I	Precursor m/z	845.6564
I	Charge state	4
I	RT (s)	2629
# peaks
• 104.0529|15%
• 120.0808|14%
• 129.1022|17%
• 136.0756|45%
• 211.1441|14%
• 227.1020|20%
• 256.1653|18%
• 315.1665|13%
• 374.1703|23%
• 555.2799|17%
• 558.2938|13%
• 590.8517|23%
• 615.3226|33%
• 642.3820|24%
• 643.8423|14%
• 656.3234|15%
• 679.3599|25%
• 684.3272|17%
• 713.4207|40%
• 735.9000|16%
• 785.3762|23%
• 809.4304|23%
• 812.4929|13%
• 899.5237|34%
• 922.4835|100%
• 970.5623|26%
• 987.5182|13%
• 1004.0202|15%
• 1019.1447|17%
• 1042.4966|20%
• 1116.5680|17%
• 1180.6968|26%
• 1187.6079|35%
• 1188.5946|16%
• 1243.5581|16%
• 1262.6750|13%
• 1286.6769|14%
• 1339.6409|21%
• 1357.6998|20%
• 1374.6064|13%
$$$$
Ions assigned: no ion series assigned
Proposed peptide: none found
Precursor neutral mass: 3378.596 Da

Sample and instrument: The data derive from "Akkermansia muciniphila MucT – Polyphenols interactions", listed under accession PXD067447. The sample derives from Akkermansia muciniphila ATCC BAA-835. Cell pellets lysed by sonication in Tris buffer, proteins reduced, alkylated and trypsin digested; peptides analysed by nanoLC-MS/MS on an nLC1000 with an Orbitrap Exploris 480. Experimental condition: strain: MucT (ATCC BAA-835); material: cells; medium: basal medium; treatment: vehicle control; time: 12 h. Peptides were produced with trypsin as the protease. These are HCD spectra acquired on Orbitrap Exploris 480.